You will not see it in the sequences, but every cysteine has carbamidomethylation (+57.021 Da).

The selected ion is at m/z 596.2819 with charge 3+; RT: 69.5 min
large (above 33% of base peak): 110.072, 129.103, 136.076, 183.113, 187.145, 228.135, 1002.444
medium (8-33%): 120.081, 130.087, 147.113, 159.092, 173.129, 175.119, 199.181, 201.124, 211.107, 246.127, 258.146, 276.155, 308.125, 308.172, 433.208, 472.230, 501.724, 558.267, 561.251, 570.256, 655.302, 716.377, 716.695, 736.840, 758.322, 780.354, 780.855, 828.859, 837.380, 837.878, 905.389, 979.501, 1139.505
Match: LNSYGIHPFYMGMEK (prob. 0.99)
Molecular formula: C82H119N19O22S2 | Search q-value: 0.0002 | Protein match: Sucrase-isomaltase, intestinal (si, A0AC58HWA7) | Organism: Danio rerio | Observed mass: 1785.824 Da
Ions assigned: 1002.444 (y8) | 110.072 (immonium H) | 129.103 (y1-H2O) | 228.135 (b2) | 136.076 (immonium Y) | 780.855 (y13^2+ isotope) | 211.107 (b2-NH3) | 120.081 (immonium F) | 655.302 (y11^2+) | 147.113 (y1) | 780.354 (y13^2+) | 1139.505 (y9) | 308.172 (int GIH) | 130.087 (y1-NH3) | 905.389 (y7) | 501.724 (y8^2+) | 258.146 (y2-H2O) | 758.322 (y6) | 561.251 (y9-H2O^2+) | 837.878 (y14^2+ isotope) | 828.859 (y14-NH3^2+) | 736.840 (y12^2+) | 433.208 (b8-NH3^2+) | 570.256 (y9^2+) | 308.125 (int SYG) | 837.380 (y14^2+) | 276.155 (y2)

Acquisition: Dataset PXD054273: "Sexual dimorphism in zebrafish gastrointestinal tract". Sample origin: Danio rerio. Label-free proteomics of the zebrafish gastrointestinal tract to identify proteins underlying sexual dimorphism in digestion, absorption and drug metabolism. Proteolysis: trypsin. Spectra were recorded on Q Exactive HF using HCD fragmentation.